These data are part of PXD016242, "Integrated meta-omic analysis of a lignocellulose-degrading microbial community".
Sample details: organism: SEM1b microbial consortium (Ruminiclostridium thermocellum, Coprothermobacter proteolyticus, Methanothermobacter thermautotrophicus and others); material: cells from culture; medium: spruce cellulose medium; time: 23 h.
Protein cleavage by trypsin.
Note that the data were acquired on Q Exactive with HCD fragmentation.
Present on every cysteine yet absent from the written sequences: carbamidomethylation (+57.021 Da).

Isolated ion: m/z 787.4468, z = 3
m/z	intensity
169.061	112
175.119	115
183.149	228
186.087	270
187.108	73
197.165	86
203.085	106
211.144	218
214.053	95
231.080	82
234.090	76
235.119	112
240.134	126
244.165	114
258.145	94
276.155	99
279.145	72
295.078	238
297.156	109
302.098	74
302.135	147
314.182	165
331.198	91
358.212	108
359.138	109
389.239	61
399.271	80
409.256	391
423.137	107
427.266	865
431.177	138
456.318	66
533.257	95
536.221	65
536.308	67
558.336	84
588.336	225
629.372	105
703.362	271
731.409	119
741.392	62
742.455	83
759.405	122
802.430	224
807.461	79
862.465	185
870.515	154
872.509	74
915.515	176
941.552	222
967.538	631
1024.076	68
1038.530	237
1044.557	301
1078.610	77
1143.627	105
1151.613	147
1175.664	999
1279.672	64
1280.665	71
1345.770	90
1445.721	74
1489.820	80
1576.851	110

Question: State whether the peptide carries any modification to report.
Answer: No modification to report.

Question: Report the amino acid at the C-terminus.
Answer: Arginine, written R.

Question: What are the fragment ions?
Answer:
175.119  y_1
558.336  y_5
629.372  y_6
742.455  y_7
870.515  y_8
941.552  y_9
1078.610  y_10
1175.664  y_11
588.336  y_11++
1345.770  y_13
1489.820  y_15
1576.851  y_16
862.465  y_17++
967.538  y_19++
1024.076  y_20++
186.087  b_2
314.182  b_3
427.266  b_4
169.061  b_2-NH3
297.156  b_3-NH3
409.256  b_4-H2O
399.271  a_4
183.149  internal-LP-CO
211.144  internal-LP
235.119  internal-PH
240.134  internal-SGL-H2O
258.145  internal-SGL
358.212  internal-PIF

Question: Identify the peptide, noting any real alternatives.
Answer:
1) GQKLPIFSGSGLPHAQLAAQIAR: 99%